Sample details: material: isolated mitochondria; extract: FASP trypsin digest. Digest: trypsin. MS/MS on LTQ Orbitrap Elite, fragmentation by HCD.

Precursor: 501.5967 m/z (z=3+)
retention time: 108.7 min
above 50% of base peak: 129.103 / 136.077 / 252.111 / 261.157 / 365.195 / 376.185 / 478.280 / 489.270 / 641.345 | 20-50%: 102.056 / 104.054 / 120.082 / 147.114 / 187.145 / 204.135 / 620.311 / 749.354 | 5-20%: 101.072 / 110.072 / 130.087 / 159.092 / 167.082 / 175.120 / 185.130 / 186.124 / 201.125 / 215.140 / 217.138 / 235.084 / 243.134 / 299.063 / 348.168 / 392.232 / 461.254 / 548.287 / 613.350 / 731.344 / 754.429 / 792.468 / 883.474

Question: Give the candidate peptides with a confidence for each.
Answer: NHLLYLEMLDGGK
Confidence: 99%

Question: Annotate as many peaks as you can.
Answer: 365.195 -> b3+, 136.077 -> imm Y, 261.157 -> y3+, 478.280 -> b4+, 252.111 -> b2+, 376.185 -> y4+, 641.345 -> b5+, 489.270 -> y5+, 129.103 -> y1-H2O+, 102.056 -> imm E, 620.311 -> y6+, 104.054 -> imm M, 147.114 -> y1+, 749.354 -> y7+, 204.135 -> y2+, 731.344 -> y7-H2O+, 130.087 -> y1-NH3+, 235.084 -> b2-NH3+, 110.072 -> imm H, 215.140 -> int LE-CO, 613.350 -> a5+, 243.134 -> int LE, 754.429 -> b6+, 348.168 -> b3-NH3+, 461.254 -> b4-NH3+, 186.124 -> y2-H2O+, 883.474 -> b7+

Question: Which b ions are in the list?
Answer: b2, b3, b4, b5, b6 and b7.

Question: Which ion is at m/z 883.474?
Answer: The m/z 883.474 peak is b7+, meaning the first 7 residues (NHLLYLE), charge 1+.

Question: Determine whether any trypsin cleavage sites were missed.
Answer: Zero missed sites.